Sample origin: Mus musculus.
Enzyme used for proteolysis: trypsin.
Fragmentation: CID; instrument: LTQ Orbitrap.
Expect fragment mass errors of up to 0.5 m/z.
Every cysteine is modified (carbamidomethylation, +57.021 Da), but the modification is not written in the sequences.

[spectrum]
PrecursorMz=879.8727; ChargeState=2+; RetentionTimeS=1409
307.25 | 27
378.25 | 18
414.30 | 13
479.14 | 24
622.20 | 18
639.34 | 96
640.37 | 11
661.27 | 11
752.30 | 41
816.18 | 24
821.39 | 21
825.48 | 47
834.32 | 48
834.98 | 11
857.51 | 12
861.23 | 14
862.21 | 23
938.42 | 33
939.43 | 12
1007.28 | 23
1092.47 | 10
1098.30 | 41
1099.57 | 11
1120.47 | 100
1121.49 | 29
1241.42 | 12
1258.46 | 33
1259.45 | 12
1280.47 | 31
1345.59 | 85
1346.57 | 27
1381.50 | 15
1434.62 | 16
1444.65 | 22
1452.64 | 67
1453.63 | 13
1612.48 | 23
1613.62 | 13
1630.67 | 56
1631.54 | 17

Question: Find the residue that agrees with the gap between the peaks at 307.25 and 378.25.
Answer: With a residue mass of 71.04, alanine (A) matches the gap of 71.00.

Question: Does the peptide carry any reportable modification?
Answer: No modifications to list.

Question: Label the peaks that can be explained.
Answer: 307.25 (y2); 378.25 (y3); 414.30 (b4); 479.14 (y4); 622.20 (y5-NH3); 639.34 (y5); 640.37 (y5 iso1); 661.27 (b6); 752.30 (y6); 816.18 (y13++); 821.39 (b7); 938.42 (y7); 939.43 (y7 iso1); 1007.28 (b8); 1092.47 (a9); 1098.30 (y8); 1120.47 (b9); 1121.49 (b9 iso1); 1241.42 (y9-NH3); 1258.46 (y9); 1259.45 (y9 iso1); 1280.47 (b10); 1345.59 (y10); 1346.57 (y10 iso1); 1381.50 (b11); 1434.62 (b12-H2O); 1444.65 (y11); 1452.64 (b12); 1453.63 (b12 iso1); 1612.48 (b13); 1613.62 (b13 iso1); 1630.67 (y13); 1631.54 (y13 iso1)

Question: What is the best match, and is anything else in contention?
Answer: KGEVSCCWICTACK - 99%